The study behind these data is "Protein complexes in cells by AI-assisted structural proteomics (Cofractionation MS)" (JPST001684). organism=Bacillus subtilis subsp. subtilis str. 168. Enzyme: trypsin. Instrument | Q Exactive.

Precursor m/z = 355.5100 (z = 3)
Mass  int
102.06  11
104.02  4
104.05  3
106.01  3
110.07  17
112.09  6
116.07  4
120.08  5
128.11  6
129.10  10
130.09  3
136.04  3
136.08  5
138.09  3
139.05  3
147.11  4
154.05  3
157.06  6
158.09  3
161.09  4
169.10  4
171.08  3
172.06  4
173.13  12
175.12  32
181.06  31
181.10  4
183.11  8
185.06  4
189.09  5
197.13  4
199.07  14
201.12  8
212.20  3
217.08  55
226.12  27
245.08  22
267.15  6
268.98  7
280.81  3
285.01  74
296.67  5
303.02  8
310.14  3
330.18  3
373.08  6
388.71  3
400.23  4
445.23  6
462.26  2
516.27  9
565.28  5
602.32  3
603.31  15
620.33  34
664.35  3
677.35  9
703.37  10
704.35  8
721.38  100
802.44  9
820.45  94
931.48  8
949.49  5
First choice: DEVTSAMRR (confident)
Modifications: none
Elemental formula: C41H73N15O16S
Intensity explained: 61%
Backbone bonds with an ion: 7 of 8
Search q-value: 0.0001
Protein match: DNA polymerase I (polA, O34996)
Protein positions: 699-707
Species: Bacillus subtilis
Precursor neutral mass: 1063.508 Da
Peak identities:
- 102.06: imm E
- 104.05: imm M
- 112.09: imm R-NH3
- 158.09: y1-NH3
- 161.09: TS-CO internal
- 171.08: TS-H2O internal
- 173.13: VT-CO internal
- 175.12: y1
- 183.11: VT-H2O internal
- 189.09: TS internal
- 201.12: VT internal
- 217.08: a2
- 245.08: b2
- 267.15: y4++
- 445.23: y3-NH3
- 462.26: y3
- 516.27: y4-NH3
- 602.32: y5-H2O
- 603.31: y5-NH3
- 620.33: y5
- 703.37: y6-H2O
- 704.35: y6-NH3
- 721.38: y6
- 802.44: y7-H2O
- 820.45: y7
- 931.48: y8-H2O
- 949.49: y8